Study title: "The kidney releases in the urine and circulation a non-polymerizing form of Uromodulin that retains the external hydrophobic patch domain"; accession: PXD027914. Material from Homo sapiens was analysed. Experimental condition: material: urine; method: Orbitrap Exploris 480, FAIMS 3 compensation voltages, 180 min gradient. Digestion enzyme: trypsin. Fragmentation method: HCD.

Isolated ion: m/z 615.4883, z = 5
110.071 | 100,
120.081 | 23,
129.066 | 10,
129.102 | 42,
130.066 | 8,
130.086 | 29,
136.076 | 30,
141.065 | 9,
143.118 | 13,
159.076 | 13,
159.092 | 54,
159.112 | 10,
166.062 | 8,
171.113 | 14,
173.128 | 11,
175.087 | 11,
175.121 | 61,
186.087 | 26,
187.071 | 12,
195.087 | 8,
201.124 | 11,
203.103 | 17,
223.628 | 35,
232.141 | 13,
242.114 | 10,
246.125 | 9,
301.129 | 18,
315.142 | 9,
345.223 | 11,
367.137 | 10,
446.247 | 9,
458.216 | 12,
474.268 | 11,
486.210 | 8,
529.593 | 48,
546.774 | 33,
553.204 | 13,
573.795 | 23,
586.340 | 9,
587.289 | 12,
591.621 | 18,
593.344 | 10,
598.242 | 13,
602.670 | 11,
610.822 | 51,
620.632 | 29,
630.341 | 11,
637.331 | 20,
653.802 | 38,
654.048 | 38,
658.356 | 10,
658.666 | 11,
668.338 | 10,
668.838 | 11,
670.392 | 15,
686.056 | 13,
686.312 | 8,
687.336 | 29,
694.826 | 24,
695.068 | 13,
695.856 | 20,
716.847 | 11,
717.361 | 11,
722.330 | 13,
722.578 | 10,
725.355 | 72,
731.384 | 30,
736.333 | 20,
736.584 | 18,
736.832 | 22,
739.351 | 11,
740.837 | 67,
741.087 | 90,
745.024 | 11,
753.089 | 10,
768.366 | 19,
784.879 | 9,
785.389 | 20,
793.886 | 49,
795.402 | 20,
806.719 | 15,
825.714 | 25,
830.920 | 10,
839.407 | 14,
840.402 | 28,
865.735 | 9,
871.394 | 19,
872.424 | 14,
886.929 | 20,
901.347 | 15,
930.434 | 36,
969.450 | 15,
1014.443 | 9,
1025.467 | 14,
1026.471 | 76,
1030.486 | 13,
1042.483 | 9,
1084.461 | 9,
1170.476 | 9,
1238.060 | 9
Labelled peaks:
ion	m/z
y1	175.121
y3	446.247
y3^2+	223.628
y9^2+	546.774
y10^2+	610.822
y11^2+	668.338
y12^2+	725.355
y13^2+	793.886
y13^3+	529.593
y14^2+	886.929
y14^3+	591.621
y15^2+	930.434
y15^3+	620.632
y17^2+	1030.486
y17^3+	687.336
y20^3+	768.366
y21^3+	806.719
y22^2+	1238.060
y22^3+	825.714
y23^3+	871.394
b2	171.113
y12-NH3^2+	716.847
y13-H2O^2+	784.879
a2	143.118
internal AG	129.066
internal DA-CO	159.076
internal SL-CO	173.128
internal GQ	186.087
internal DA	187.071
internal HG	195.087
internal SL	201.124
internal YH	301.129
internal HND	367.137
internal GQYH	486.210
Imm-H	110.071
Imm-F	120.081
Imm-Y	136.076
Imm-W	159.092
y11^2+ 13C	668.838
Rank 1: LGQYHGDAGDSLSWHNDKPFSTVDRDR - 0.99
Mods: none
Formula: C132H193N41O45
Theoretical neutral mass: 3072.4074 Da
Share of listed intensity explained: 47%
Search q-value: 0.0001
Protein match: Angiopoietin-related protein 6 (ANGPTL6, Q8NI99)